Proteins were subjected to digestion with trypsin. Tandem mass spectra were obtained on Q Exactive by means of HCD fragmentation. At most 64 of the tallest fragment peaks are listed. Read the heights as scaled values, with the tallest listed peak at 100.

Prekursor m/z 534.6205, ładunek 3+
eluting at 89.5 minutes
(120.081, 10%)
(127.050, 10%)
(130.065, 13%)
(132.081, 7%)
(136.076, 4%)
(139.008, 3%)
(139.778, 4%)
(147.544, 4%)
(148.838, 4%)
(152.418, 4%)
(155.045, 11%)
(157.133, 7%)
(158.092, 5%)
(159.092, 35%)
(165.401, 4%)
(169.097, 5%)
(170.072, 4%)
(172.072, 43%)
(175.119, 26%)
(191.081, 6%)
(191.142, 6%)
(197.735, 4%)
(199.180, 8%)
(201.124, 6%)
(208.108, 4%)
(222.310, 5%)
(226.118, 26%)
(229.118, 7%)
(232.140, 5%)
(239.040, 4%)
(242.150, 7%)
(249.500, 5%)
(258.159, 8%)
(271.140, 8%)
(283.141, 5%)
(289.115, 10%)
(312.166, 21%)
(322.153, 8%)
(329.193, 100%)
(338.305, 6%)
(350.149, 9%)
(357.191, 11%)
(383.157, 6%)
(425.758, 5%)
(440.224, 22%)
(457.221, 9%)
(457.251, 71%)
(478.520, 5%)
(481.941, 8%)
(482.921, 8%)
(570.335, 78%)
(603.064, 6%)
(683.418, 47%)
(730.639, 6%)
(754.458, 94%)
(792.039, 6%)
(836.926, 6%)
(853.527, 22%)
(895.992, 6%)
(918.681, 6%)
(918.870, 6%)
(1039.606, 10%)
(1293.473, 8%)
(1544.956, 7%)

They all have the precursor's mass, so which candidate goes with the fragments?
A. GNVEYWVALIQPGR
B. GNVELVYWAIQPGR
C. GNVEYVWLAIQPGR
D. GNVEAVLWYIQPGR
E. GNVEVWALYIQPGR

Answer: A
For the b and y ions, the match counts are 11 for A, 7 for B, 9 for C, 7 for D and 7 for E.

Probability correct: 99%
Fragment ions: 175.119 = y(1), 232.140 = y(2), 329.193 = y(3), 457.251 = y(4), 570.335 = y(5), 683.418 = y(6), 754.458 = y(7), 853.527 = y(8), 1039.606 = y(9), 172.072 = b(2), 271.140 = b(3), 158.092 = y(1)-NH3, 312.166 = y(3)-NH3, 440.224 = y(4)-NH3, 155.045 = b(2)-NH3, 383.157 = b(4)-NH3, 201.124 = int. VE-CO, 226.118 = int. QP, 229.118 = int. VE, 242.150 = int. IQ, 283.141 = int. QPG, 322.153 = int. YW-CO, 350.149 = int. YW, 357.191 = int. WVA, 136.076 = Y immonium, 159.092 = W immonium